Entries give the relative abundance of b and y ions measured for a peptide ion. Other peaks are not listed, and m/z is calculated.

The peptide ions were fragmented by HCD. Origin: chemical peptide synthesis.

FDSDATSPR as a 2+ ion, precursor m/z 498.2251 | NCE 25
    175.119 = 1 [y1]
    263.103 = 68 [b2]
    266.148 = 1 [y5 2+]
    272.172 = 8 [y2]
    350.135 = 9 [b3]
    359.204 = 19 [y3]
    367.177 = 3 [y7 2+]
    424.691 = 1 [y8 2+]
    460.251 = 36 [y4]
    465.162 = 8 [b4]
    531.289 = 36 [y5]
    536.199 = 4 [b5]
    637.246 = 2 [b6]
    646.315 = 22 [y6]
    724.278 = 1 [b7]
    733.348 = 100 [y7]
    848.374 = 31 [y8]

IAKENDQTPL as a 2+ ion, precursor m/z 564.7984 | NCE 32
    132.102 = 1 [y1]
    185.128 = 4 [b2]
    229.155 = 100 [y2]
    313.223 = 1 [b3]
    330.202 = 4 [y3]
    336.172 = 1 [b6 2+]
    400.201 = 1 [b7 2+]
    442.266 = 2 [b4]
    450.725 = 1 [b8 2+]
    499.251 = 1 [b9 2+]
    556.309 = 2 [b5]
    671.336 = 4 [b6]
    799.394 = 4 [b7]
    900.442 = 10 [b8]
    944.468 = 2 [y8]
    997.495 = 1 [b9]
    1015.505 = 2 [y9]

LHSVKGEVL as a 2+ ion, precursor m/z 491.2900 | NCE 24
    132.102 = 10 [y1]
    231.170 = 9 [y2]
    251.150 = 77 [b2]
    338.182 = 6 [b3]
    376.208 = 8 [b7 2+]
    417.234 = 3 [y4]
    425.743 = 64 [b8 2+]
    434.748 = 71 [y8 2+]
    437.251 = 3 [b4]
    545.329 = 6 [y5]
    565.346 = 3 [b5]
    622.367 = 2 [b6]
    644.398 = 8 [y6]
    731.430 = 100 [y7]
    751.410 = 12 [b7]
    850.478 = 15 [b8]
    868.489 = 3 [y8]

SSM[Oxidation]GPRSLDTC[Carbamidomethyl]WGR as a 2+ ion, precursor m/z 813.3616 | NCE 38
    175.119 = 31 [y1]
    232.140 = 7 [y2]
    418.220 = 7 [y3]
    578.250 = 8 [y4]
    652.812 = 20 [y11 2+]
    679.298 = 100 [y5]
    794.325 = 20 [y6]
    907.409 = 26 [y7]
    947.425 = 8 [b9]
    994.441 = 31 [y8]

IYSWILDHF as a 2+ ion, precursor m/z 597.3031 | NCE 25
    166.086 = 30 [y1]
    277.155 = 30 [b2]
    303.145 = 9 [y2]
    364.187 = 8 [b3]
    418.172 = 9 [y3]
    531.256 = 11 [y4]
    644.340 = 17 [y5]
    830.420 = 19 [y6]
    917.452 = 100 [y7]
    1028.520 = 4 [b8]
    1080.515 = 23 [y8]

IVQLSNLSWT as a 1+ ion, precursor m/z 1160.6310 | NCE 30
    213.160 = 13 [b2]
    306.145 = 6 [y2]
    341.218 = 100 [b3]
    454.302 = 24 [b4]
    541.334 = 15 [b5]
    655.377 = 24 [b6]
    768.461 = 28 [b7]
    855.493 = 5 [b8]
    1041.573 = 1 [b9]

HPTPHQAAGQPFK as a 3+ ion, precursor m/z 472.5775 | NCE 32
    147.113 = 41 [y1]
    235.119 = 63 [b2]
    285.643 = 11 [b5 2+]
    336.167 = 22 [b3]
    349.672 = 53 [b6 2+]
    385.191 = 27 [b7 2+]
    391.234 = 100 [y3]
    420.709 = 10 [b8 2+]
    433.219 = 27 [b4]
    449.220 = 35 [b9 2+]
    492.257 = 32 [y9 2+]
    513.249 = 51 [b10 2+]
    540.783 = 50 [y10 2+]
    570.278 = 30 [b5]
    576.314 = 23 [y5]
    639.833 = 7 [y12 2+]
    647.351 = 40 [y6]
    718.388 = 67 [y7]
    846.447 = 22 [y8]
    983.506 = 14 [y9]
    1025.491 = 7 [b10]
    1080.558 = 8 [y10]

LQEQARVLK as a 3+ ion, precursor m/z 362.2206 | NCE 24
    147.113 = 30 [y1]
    242.150 = 56 [b2]
    258.187 = 1 [y4 2+]
    260.197 = 8 [y2]
    293.705 = 3 [y5 2+]
    357.735 = 11 [y6 2+]
    359.265 = 3 [y3]
    363.698 = 3 [b6 2+]
    371.193 = 2 [b3]
    422.256 = 97 [y7 2+]
    486.285 = 100 [y8 2+]
    515.366 = 5 [y4]
    586.404 = 20 [y5]
    726.389 = 1 [b6]
    825.458 = 9 [b7]
    843.505 = 5 [y7]

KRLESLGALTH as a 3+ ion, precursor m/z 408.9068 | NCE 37
    129.066 = 3 [y2 2+]
    156.077 = 100 [y1]
    185.608 = 1 [y3 2+]
    199.647 = 1 [b3 2+]
    221.126 = 1 [y4 2+]
    257.124 = 45 [y2]
    264.169 = 2 [b4 2+]
    285.203 = 4 [b2]
    307.685 = 3 [b5 2+]
    364.227 = 2 [b6 2+]
    370.208 = 12 [y3]
    392.737 = 1 [b7 2+]
    398.287 = 2 [b3]
    441.246 = 5 [y4]
    498.267 = 21 [y5]
    527.330 = 13 [b4]
    611.351 = 1 [y6]
    614.362 = 11 [b5]
    698.383 = 1 [y7]
    784.468 = 3 [b7]
    855.505 = 3 [b8]

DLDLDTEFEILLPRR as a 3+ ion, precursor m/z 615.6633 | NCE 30
    175.119 = 7 [y1]
    229.118 = 22 [b2]
    344.145 = 19 [b3]
    384.266 = 2 [y6 2+]
    428.273 = 2 [y3]
    457.229 = 1 [b4]
    522.322 = 5 [y8 2+]
    586.843 = 6 [y9 2+]
    637.367 = 25 [y10 2+]
    694.880 = 50 [y11 2+]
    751.422 = 41 [y12 2+]
    808.936 = 100 [y13 2+]
    865.478 = 10 [y14 2+]

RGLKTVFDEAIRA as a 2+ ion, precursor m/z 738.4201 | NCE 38
    246.156 = 11 [y2]
    327.214 = 10 [b3]
    430.277 = 31 [y4]
    459.264 = 13 [b8 2+]
    559.320 = 100 [y5]
    693.896 = 20 [b12 2+]
    917.520 = 76 [b8]
    920.484 = 14 [y8]
    1021.531 = 26 [y9]
    1046.563 = 23 [b9]
    1117.600 = 28 [b10]
    1262.710 = 12 [y11]

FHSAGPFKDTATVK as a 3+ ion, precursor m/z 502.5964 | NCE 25
    147.113 = 8 [y1]
    246.181 = 2 [y2]
    285.135 = 31 [b2]
    299.143 = 2 [b6 2+]
    372.167 = 3 [b3]
    381.721 = 4 [y7 2+]
    418.266 = 1 [y4]
    436.724 = 1 [b8 2+]
    494.238 = 4 [b9 2+]
    500.225 = 6 [b5]
    503.782 = 4 [y9 2+]
    519.314 = 5 [y5]
    532.293 = 5 [y10 2+]
    567.811 = 7 [y11 2+]
    580.280 = 2 [b11 2+]
    597.278 = 2 [b6]
    611.327 = 100 [y12 2+]
    630.804 = 4 [b12 2+]
    634.341 = 16 [y6]
    679.857 = 13 [y13 2+]
    680.338 = 5 [b13 2+]
    744.346 = 8 [b7]
    762.436 = 6 [y7]
    909.504 = 3 [y8]